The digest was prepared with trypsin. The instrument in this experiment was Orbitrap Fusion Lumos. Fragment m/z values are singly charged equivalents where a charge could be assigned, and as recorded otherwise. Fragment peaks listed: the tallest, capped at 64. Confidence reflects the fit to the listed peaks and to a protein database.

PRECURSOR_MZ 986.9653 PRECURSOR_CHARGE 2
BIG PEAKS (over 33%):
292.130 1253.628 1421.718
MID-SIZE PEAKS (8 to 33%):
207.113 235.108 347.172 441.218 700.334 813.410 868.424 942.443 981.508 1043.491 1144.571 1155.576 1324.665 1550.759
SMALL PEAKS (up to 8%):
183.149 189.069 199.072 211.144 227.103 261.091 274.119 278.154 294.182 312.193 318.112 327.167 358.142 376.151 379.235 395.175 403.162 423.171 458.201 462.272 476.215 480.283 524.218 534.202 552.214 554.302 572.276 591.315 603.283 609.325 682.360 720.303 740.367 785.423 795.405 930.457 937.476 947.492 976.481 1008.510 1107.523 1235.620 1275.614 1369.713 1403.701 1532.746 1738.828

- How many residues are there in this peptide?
  Length: 17 residues.

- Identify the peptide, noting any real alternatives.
  1) SFGMEPAPLTEMQIYMK	almost certain

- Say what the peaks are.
  PL-CO internal at 183.149 | GM internal at 189.069 | a2 at 207.113 | PL internal at 211.144 | EP internal at 227.103 | b2 at 235.108 | ME internal at 261.091 | b3-H2O at 274.119 | y2 at 278.154 | b3 at 292.130 | PLT-H2O internal at 294.182 | PLT internal at 312.193 | GME internal at 318.112 | MEP internal at 358.142 | PAPL internal at 379.235 | a4 at 395.175 | b4 at 423.171 | y3 at 441.218 | PAPLT internal at 480.283 | a5 at 524.218 | b5-H2O at 534.202 | b5 at 552.214 | y4 at 554.302 | PLTEM internal at 572.276 | PAPLTE internal at 609.325 | y5 at 682.360 | PLTEMQ internal at 700.334 | b7 at 720.303 | y7 at 942.443 | y8 at 1043.491 | y10-H2O at 1235.620 | y10 at 1253.628 | y11 at 1324.665 | y12-H2O at 1403.701 | y12 at 1421.718 | y13-H2O at 1532.746 | y13 at 1550.759 | y15 at 1738.828